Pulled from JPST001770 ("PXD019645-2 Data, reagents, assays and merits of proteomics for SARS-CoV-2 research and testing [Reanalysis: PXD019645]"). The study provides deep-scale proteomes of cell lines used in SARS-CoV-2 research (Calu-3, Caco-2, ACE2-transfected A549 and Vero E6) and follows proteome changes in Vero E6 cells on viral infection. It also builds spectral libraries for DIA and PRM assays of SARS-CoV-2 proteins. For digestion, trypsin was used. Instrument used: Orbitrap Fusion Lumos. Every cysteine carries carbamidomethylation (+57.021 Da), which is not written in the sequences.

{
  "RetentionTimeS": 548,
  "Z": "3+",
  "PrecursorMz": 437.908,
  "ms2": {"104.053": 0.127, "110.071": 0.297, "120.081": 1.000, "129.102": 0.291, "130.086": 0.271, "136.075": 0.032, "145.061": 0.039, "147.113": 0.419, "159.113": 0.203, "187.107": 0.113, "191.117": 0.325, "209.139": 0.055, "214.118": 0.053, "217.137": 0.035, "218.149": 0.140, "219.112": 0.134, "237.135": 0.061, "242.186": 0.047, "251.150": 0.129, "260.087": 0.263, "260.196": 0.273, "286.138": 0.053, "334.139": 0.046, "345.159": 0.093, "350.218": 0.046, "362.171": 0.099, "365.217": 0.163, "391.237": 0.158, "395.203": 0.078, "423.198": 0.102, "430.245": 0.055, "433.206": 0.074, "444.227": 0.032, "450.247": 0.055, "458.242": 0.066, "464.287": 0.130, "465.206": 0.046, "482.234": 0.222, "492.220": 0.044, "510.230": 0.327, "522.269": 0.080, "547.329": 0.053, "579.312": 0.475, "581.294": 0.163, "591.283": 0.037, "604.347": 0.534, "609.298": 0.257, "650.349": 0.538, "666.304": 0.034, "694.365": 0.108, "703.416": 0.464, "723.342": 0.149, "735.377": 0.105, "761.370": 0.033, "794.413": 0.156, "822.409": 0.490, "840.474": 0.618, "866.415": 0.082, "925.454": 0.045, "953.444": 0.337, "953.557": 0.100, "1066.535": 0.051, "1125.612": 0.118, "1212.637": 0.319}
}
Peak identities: y1+ +K 147.113, y2+ +L 260.196, y3+ +M 391.237, y5+ +GV 547.329, y6+ +G 604.347, y7+ +V 703.416, y8+ +H 840.474, y9+ +L 953.557, y11+ +GD 1125.612, y12+ +S 1212.637, b2+ +VS 187.107, b6+ 609.298, b9+ +VGG 822.409, y1-H2O+ 129.102, y1-NH3+ 130.086, y2-H2O+ 242.186, b6-H2O+ 591.283, a2+ 159.113, a9+ 794.413, int(SG) 145.061, int(HV-CO) 209.139, int(VGG) 214.118, int(HV) 237.135, int(LH) 251.150, int(SGD) 260.087, int(GDL) 286.138, int(GGVM) 345.159, int(LHV) 350.218, int(GDLH) 423.198, Imm-M 104.053, Imm-H 110.071
Sequence: VSGDLHVGGVMLK
Confidence: very high, 99%
Mods: none
Formula: C57H98N16O17S
Share of listed intensity explained: 54%
Bond coverage: 11 of 12
Neutral mass: 1310.702 Da
Order taken from the database: G3-D4